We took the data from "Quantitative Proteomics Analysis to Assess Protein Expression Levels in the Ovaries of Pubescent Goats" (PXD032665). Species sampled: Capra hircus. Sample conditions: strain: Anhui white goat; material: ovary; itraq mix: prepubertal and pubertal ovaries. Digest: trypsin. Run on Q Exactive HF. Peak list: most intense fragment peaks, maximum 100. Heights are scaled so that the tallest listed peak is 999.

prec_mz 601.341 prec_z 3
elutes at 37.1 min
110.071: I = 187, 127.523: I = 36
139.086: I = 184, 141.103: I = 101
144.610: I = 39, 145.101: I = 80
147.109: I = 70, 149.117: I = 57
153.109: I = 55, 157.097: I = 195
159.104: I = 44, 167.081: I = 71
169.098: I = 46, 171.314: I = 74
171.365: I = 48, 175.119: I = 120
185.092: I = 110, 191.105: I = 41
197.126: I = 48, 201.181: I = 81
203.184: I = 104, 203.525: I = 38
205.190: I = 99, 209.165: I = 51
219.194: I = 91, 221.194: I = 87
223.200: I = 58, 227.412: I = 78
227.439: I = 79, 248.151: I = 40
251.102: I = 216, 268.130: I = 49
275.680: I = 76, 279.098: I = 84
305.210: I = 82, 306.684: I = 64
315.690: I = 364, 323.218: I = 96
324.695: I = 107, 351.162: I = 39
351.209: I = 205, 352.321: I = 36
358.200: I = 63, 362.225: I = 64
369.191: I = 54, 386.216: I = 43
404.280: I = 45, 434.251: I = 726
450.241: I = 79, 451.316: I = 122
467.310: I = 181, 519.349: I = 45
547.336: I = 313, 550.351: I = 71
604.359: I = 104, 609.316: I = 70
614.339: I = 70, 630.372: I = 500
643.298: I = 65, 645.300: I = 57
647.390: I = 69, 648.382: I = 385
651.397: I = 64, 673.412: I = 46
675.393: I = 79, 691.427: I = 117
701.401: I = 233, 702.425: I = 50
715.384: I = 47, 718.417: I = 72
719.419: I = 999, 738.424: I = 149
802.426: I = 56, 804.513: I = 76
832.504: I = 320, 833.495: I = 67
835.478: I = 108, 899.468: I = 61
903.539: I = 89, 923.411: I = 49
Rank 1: [+304.2054]-EITALAPSTM[+31.9898]K[+304.2054]
Assignment confidence: 90%
Other possibilities: none found
Modifications: an iTRAQ 8-plex tag on the N-terminus, dioxidation on M10 and an iTRAQ 8-plex tag on K11
Monoisotopic mass: 1801.0117 Da
Explained intensity: 51%
Bonds covered: 10 of 10
Marked peaks:
141.10: int. AP-CO
157.10: int. PS-CO
167.08: int. PS-H2O
169.10: int. AP
185.09: int. PS
305.21: cleaved tag
358.20: y3 2+
434.25: b1
450.24: y5 2+
451.32: y1
519.35: a2
547.34: b2
614.34: y2
630.37: b3-H2O
648.38: b3
691.43: a4
701.40: b4-H2O
715.38: y3
719.42: b4
802.43: y4
804.51: a5
832.50: b5
899.47: y5
903.54: b6